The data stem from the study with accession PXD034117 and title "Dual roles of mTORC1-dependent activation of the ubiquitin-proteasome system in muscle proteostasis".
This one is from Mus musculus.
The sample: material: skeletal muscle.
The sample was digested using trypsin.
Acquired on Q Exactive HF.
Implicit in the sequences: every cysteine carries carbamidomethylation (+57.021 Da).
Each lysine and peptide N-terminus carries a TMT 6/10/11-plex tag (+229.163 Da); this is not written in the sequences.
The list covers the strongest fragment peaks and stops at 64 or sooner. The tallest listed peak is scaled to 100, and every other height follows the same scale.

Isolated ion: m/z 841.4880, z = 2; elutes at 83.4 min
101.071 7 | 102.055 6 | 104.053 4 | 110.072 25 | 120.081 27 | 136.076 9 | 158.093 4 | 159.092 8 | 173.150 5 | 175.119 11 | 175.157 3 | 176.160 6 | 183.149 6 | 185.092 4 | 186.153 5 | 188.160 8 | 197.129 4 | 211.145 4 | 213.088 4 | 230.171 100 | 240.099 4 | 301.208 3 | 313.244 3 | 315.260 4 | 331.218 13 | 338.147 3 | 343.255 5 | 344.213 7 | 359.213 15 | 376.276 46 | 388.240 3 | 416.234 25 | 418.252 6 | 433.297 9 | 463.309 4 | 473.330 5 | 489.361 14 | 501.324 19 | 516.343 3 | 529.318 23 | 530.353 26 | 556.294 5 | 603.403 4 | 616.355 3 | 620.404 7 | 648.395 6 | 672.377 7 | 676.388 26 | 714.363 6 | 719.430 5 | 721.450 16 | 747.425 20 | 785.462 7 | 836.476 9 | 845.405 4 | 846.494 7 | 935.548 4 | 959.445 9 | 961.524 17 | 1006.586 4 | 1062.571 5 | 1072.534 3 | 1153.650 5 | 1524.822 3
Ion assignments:
376.276  y(1)
489.361  y(2)
620.404  y(3)
721.450  y(4)
836.476  y(5)
935.548  y(6)
1006.586  y(7)
1153.650  y(8)
359.213  b(1)
416.234  b(2)
529.318  b(3)
676.388  b(4)
747.425  b(5)
846.494  b(6)
961.524  b(7)
1062.571  b(8)
331.218  a(1)
388.240  a(2)
501.324  a(3)
648.395  a(4)
719.430  a(5)
102.055  Imm-E
104.053  Imm-M
120.081  Imm-F
230.171  intact tag
Peptide: EGIFAVDTMLK
Confidence in the match: 0.99
Alternatives: nothing close
Molecular formula: C71[13C]8H130N14[15N]2O21S | Monoisotopic mass: 1680.9526 Da | Error: +5.2 ppm | Share of listed intensity explained: 63% | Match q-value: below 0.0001 | Protein match: E3 ubiquitin-protein ligase TRIP12 (Trip12, G5E870) | Residues: 747-757 | Neutral mass: 1680.961 Da | Stretches of unproven order: none